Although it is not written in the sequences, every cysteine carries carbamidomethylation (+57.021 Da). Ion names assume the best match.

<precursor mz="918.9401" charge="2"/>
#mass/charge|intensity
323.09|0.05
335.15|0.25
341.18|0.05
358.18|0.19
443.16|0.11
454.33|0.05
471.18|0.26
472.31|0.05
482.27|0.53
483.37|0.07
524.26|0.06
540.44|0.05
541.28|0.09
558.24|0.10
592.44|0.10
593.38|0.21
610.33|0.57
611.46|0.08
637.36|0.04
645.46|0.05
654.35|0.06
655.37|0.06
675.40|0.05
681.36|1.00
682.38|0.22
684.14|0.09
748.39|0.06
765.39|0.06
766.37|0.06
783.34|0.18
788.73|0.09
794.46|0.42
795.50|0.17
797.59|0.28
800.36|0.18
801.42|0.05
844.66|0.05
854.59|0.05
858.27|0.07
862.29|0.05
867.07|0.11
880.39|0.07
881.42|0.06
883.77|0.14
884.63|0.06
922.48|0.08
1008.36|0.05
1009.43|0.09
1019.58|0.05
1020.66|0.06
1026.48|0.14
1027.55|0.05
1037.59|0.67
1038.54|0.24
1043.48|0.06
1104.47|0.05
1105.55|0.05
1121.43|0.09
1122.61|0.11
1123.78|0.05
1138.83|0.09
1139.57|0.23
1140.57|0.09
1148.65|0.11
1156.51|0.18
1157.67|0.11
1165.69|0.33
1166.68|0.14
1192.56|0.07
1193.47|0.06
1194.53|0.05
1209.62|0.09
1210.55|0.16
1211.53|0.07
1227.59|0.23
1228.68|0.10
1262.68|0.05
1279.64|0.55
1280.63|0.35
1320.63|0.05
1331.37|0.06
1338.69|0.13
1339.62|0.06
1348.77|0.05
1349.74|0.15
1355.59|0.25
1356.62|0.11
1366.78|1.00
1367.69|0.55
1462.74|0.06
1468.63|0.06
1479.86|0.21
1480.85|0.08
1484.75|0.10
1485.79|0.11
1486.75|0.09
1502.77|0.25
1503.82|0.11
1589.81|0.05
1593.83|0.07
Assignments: 335.15 y3; 482.27 y4; 610.33 y5; 681.36 y6; 794.46 y7; 922.48 y8; 1037.59 y9; 1165.69 y10; 1279.64 y11; 1366.78 y12; 684.14 y12^2; 1479.86 y13; 1593.83 y14; 797.59 y14^2; 358.18 b3; 471.18 b4; 558.24 b5; 800.36 b7; 1043.48 b9; 1156.51 b10; 1227.59 b11; 1355.59 b12; 1502.77 b13; 1589.81 b14; 593.38 y5-17; 1019.58 y9-18; 1148.65 y10-17; 1262.68 y11-17; 1348.77 y12-18; 1349.74 y12-17; 1462.74 y13-17; 341.18 b3-17; 454.33 b4-17; 541.28 b5-17; 654.35 b6-18; 783.34 b7-17; 1026.48 b9-17; 1139.57 b10-17; 1209.62 b11-18; 1210.55 b11-17; 1338.69 b12-17; 1484.75 b13-18; 443.16 a4; 472.31 b4 13C; 483.37 y4 13C; 611.46 y5 13C; 682.38 y6 13C; 795.50 y7 13C; 801.42 b7 13C; 1027.55 b9-17 13C; 1038.54 y9 13C; 1140.57 b10-17 13C; 1157.67 b10 13C; 1166.68 y10 13C; 1211.53 b11-17 13C; 1228.68 b11 13C; 1280.63 y11 13C; 1339.62 b12-17 13C; 1356.62 b12 13C; 1367.69 y12 13C; 1480.85 y13 13C; 1503.82 b13 13C
Candidates, best first:
1) DQNLSNQDQLAQFSTK [very high, 99%]
Formula: C76H121N23O30; Explained intensity: 83%; Bond coverage: 13 of 15; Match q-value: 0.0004; Organism: Mesomycoplasma hyopneumoniae; Measured neutral mass: 1835.866 Da; Order not fixed by the main ion series: D1-Q2, T15-K16

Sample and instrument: The study's record names Mesomycoplasma hyopneumoniae 232 and Mycoplasma feriruminatoris. Conditions of this sample: strain: 232; material: cells; medium: Hayflick medium without glucose with 0.5% sodium pyruvate; time: 48 h growth. Digestion: trypsin. The fragmentation method was CID, and the measurements were made on LTQ Orbitrap Velos. Fragment masses are of low resolution, good to about 0.5 m/z.